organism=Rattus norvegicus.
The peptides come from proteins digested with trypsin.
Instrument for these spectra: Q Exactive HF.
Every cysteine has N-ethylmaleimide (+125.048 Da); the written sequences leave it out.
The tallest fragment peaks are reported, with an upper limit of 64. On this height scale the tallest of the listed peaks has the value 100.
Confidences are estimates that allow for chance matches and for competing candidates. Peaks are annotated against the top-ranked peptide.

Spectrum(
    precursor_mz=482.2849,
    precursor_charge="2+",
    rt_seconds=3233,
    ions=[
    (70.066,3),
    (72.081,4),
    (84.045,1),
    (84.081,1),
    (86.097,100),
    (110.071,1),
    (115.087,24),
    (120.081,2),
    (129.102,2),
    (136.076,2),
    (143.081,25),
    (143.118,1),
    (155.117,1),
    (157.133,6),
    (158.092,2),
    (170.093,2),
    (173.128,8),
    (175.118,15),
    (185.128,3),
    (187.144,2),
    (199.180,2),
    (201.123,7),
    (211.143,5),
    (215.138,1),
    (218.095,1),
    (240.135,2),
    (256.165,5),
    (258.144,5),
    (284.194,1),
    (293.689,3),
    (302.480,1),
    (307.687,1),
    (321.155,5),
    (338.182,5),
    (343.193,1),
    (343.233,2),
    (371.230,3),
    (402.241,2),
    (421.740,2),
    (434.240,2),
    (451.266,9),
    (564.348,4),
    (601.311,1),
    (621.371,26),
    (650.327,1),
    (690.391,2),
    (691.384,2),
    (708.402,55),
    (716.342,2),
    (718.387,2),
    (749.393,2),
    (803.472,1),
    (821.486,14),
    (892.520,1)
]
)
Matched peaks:
* 86.10 = imm(L/I)
* 115.09 = a2
* 136.08 = imm(Y)
* 143.08 = b2
* 157.13 = int. AL-28
* 158.09 = y1-17
* 173.13 = int. LS-28
* 175.12 = y1
* 185.13 = int. AL
* 201.12 = int. LS
* 240.14 = int. LSG-18
* 256.17 = b3
* 258.14 = int. LSG
* 284.19 = int. GLL
* 321.16 = y2-17
* 338.18 = y2
* 343.19 = b4
* 371.23 = int. LSGL
* 402.24 = y7-18(2+)
* 434.24 = y3-17
* 451.27 = y3
* 564.35 = y4
* 621.37 = y5
* 690.39 = y6-18
* 708.40 = y6
* 803.47 = y7-18
* 821.49 = y7
* 892.52 = y8
Assignment: AALSGLLYR
Confidence: almost certain
Modifications: none; Precursor mass error: +0.3 ppm; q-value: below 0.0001; Measured neutral mass: 962.555 Da